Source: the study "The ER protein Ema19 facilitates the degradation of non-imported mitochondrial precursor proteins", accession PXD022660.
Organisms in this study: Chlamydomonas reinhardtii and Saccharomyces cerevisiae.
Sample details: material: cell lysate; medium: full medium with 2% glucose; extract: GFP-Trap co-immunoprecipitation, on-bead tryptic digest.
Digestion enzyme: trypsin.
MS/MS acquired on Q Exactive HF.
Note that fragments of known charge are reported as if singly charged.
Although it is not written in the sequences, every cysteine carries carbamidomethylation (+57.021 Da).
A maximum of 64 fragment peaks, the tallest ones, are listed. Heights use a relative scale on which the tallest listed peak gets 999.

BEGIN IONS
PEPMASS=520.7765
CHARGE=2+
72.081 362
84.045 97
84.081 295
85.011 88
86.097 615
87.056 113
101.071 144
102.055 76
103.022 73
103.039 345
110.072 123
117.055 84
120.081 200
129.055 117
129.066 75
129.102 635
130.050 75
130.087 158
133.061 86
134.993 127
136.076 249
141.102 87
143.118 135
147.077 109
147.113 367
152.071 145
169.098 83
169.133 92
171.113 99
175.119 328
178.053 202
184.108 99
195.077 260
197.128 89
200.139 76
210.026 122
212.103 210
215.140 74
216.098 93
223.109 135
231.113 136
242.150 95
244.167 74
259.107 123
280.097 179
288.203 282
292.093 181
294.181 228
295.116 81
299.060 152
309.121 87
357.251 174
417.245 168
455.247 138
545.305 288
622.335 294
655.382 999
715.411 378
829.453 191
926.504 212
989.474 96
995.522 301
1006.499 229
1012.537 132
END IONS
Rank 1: NPNGLQELR [very strong, 99%]
PTMs: none | Formula: C43H73N15O15 | Error: -2.5 ppm | Intensity explained: 30% | Source protein: Nuclear cap-binding protein subunit 2 (CBC2, Q08920) | Location: 32-40 | Species: Saccharomyces cerevisiae | Order taken from the database: G4-L5
Fragment assignments: 86.097 [immonium L/I], 715.411 [y6], 175.119 [y1], 545.305 [y4], 288.203 [y2], 195.077 [b2-NH3], 926.504 [y8], 212.103 [b2], 829.453 [y7], 417.245 [y3], 101.071 [immonium Q], 455.247 [y8-NH3++], 87.056 [a1], 184.108 [a2], 84.045 [immonium E-H2O], 309.121 [b3-NH3], 102.055 [immonium E]